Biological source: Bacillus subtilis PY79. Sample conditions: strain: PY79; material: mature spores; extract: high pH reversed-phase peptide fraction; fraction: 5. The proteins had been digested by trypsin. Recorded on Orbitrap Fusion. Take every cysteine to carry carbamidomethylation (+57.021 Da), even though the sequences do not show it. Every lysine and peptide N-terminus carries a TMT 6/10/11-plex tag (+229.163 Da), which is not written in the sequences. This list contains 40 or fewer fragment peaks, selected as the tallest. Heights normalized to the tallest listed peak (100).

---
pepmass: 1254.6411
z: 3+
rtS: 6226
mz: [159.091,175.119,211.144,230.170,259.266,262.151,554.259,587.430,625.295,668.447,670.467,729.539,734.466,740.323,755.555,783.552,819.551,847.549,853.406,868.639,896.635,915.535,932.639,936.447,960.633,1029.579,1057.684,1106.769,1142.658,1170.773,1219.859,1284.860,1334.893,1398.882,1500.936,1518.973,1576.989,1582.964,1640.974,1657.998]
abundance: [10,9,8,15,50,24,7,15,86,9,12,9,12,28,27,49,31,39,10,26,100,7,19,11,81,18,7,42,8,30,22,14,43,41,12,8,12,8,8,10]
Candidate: KM(+15.99)IIPLLDTTGVWDDETFNVM(+15.99)LNAYESR
P(correct): 90%
Chemical formula: C162[13C]8H267N37[15N]2O52S2 | Calculated mass: 3760.9098 Da | Precursor error: -2.2 ppm | Explained intensity: 70% | Cleavages seen: 12 of 27 | Residues whose order the peaks leave open: L7-D8, T9-G11, V12-N23, Y25-E26
Peak annotations:
* 175.119 = y1
* 262.151 = y2
* 554.259 = y4
* 625.295 = y5
* 587.430 = b1
* 734.466 = b2
* 847.549 = b3
* 960.633 = b4
* 1057.684 = b5
* 1170.773 = b6
* 1398.882 = b8
* 1657.998 = b11
* 670.467 = b2-64
* 783.552 = b3-64
* 896.635 = b4-64
* 1106.769 = b6-64
* 1219.859 = b7-64
* 1582.964 = b10-18
* 1640.974 = b11-17
* 819.551 = a3
* 932.639 = a4
* 211.144 = int(IP)
* 159.091 = immonium W
* 230.170 = whole tag